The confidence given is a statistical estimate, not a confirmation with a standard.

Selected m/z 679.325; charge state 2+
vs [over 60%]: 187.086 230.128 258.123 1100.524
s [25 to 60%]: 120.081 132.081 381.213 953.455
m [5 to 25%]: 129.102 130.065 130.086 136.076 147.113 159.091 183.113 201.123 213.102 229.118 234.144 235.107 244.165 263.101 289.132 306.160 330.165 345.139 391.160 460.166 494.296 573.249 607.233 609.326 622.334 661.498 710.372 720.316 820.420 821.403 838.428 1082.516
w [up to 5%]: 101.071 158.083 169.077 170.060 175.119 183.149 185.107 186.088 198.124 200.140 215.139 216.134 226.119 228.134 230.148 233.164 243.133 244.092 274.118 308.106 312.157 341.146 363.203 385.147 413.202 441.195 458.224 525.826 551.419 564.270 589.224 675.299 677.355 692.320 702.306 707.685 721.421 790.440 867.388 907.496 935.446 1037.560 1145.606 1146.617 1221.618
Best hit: AWFDQTDIFSK 0.99
Modified residues: none | Calculated monoisotopic mass: 1356.6350 Da | Share of listed intensity explained: 69% | Bond coverage: 9 of 10 | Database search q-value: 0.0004 | Protein: Hydroxylamine reductase (hcp, B9LA15) | Stretches of unproven order: A1-W2
Fragment ions:
mz,ion
147.113,y1+
234.144,y2+
381.213,y3+
494.296,y4+
609.326,y5+
710.372,y6+
838.428,y7+
953.455,y8+
1100.524,y9+
258.123,b2+
129.102,y1-H2O+
130.086,y1-NH3+
216.134,y2-H2O+
363.203,y3-H2O+
820.420,y7-H2O+
821.403,y7-NH3+
935.446,y8-H2O+
1082.516,y9-H2O+
230.128,a2+
201.123,int. DI-CO
229.118,int. DI
235.107,int. FS
244.092,int. DQ
263.101,int. FD
312.157,int. TDI-H2O
330.165,int. TDI
345.139,int. DQT
391.160,int. FDQ
458.224,int. QTDI
460.166,int. DQTD
101.071,immonium Q
120.081,immonium F
159.091,immonium W

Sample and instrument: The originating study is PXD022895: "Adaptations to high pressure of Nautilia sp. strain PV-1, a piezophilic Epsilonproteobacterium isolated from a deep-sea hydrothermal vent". Origin (species): Nautilia sp. PV-1. Peptides were produced with trypsin as the protease. Acquisition was done on Q Exactive HF.